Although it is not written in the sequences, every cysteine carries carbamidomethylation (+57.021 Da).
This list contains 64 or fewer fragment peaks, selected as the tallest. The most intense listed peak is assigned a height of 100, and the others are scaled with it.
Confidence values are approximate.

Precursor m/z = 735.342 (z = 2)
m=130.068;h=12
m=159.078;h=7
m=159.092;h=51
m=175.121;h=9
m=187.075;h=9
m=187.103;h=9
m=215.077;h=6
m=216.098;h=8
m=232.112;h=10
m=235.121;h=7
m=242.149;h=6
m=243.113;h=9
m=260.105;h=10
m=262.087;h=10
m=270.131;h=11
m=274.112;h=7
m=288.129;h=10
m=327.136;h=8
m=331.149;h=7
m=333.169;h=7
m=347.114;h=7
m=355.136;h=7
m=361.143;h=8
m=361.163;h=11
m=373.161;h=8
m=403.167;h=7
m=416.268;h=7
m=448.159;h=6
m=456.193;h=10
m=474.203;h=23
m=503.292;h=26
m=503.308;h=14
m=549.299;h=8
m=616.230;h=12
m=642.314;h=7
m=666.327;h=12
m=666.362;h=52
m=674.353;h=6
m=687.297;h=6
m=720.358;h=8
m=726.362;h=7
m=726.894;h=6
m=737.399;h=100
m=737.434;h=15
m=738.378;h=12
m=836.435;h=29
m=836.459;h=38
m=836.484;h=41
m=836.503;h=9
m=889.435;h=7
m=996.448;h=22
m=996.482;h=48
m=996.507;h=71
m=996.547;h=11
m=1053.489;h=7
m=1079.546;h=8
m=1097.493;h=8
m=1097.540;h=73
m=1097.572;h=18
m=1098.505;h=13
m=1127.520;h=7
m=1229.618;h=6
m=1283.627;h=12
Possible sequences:
#1 WTDAFVGLSTCGR	fairly confident
Modified residues: only the fixed ones; Theoretical neutral mass: 1468.6769 Da; Intensity explained: 18%; Bond coverage: 4 of 12; Precursor neutral mass: 1468.669 Da; Stretches of unproven order: T2-D3, F5-G12
Marked peaks: y1 at 175.121 | y9 at 996.482 | y12 at 1283.627 | y12²⁺ at 642.314 | b3 at 403.167 | b4 at 474.203 | b2-H2O at 270.131 | b4-H2O at 456.193 | precursor-H2O²⁺ at 726.362 | immonium W at 159.092

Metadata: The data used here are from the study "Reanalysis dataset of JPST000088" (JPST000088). Biological source: Homo sapiens. Digestion was done with trypsin. Instrument = TripleTOF 5600.